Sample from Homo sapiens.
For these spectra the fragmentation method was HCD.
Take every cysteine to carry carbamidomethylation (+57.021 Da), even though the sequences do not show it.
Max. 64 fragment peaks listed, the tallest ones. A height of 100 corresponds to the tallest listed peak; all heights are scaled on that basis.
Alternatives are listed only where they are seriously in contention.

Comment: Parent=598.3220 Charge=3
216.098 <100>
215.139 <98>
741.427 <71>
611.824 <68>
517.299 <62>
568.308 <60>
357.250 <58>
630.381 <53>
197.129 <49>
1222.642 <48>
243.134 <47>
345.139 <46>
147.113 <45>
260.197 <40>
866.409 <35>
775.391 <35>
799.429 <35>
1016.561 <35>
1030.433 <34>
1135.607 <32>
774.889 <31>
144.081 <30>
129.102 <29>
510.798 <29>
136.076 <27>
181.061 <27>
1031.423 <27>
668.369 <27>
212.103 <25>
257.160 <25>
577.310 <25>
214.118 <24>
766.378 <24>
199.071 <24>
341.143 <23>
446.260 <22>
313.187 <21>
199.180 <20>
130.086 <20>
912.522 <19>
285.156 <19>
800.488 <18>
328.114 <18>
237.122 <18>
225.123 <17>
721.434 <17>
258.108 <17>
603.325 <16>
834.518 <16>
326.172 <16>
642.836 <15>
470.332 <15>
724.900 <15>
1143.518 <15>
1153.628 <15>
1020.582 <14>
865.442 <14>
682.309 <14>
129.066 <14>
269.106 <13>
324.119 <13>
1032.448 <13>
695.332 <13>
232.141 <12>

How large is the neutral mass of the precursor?
The calculation (m/z − 1.00728) × 3 returns 1791.944 Da.

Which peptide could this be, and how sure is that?
SQELLSN[Deamidated]GELNHLPLK
Match confidence: confident

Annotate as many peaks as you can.
b2 216.10
y11^2 611.82
y10^2 568.31
y3 357.25
y11 1222.64
b3 345.14
y1 147.11
y2 260.20
y10 1135.61
y1-H2O 129.10
y9^2 510.80
y12^2 668.37
b2-NH3 199.07
y1-NH3 130.09
b3-NH3 328.11
y6 721.43
y7 834.52
y4 470.33
y13^2 724.90
y9 1020.58